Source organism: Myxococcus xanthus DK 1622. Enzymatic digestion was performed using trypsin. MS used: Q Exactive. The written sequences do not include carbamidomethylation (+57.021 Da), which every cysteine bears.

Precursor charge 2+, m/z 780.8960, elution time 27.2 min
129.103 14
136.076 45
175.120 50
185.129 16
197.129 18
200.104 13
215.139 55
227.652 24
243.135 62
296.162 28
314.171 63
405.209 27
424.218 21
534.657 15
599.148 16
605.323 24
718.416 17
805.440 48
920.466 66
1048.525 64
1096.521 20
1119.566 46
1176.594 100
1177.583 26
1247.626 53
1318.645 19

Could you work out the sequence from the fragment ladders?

A precursor at m/z 780.8960 with charge 2+ means a neutral mass of 1559.777 Da.

Here is the y series, read from the C-terminus and starting from water plus a proton (19.018):
y1 175.120: +156.102 = R
y3 405.209: +230.089 = possibly E + T, or M + V (order not shown)
y5 605.323: +200.114 = possibly L/I + S, or T + V (order not shown)
y6 718.416: +113.093 = L/I
y7 805.440: +87.024 = S
y8 920.466: +115.026 = D
y9 1048.525: +128.059 = Q
y10 1119.566: +71.041 = A
y11 1176.594: +57.028 = G
y12 1247.626: +71.032 = A
y13 1318.645: +71.019 = A
From: last y ion; to: whole peptide (MH+); difference: 242.14 = possibly E + L/I, or K + N (order not shown)

We read the b series from the N-terminus, starting from a proton (1.007):
b2 243.135: +242.128 = possibly E + L/I, or K + N (order not shown)
b3 314.171: +71.036 = A

What the steps support is <gap 242.128>AAGAQDSL<gap 200.114><gap 230.089>R; they leave the rest open. I and L are not distinguished.

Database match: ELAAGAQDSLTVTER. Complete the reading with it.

242.128: EL, 242.127 by calculation
200.114: TV, 200.116 by calculation
230.089: TE, 230.090 by calculation
Its calculated mass is 1559.779 Da, and the precursor gives 1559.777.

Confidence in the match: 0.99
Fragment ions:
y1: 175.120
y3: 405.209
y5: 605.323
y6: 718.416
y7: 805.440
y8: 920.466
y9: 1048.525
y10: 1119.566
y11: 1176.594
y12: 1247.626
y13: 1318.645
b2: 243.135
b3: 314.171
b3-H2O: 296.162
b5-H2O: 424.218
a2: 215.139
int(LA): 185.129
int(AQ): 200.104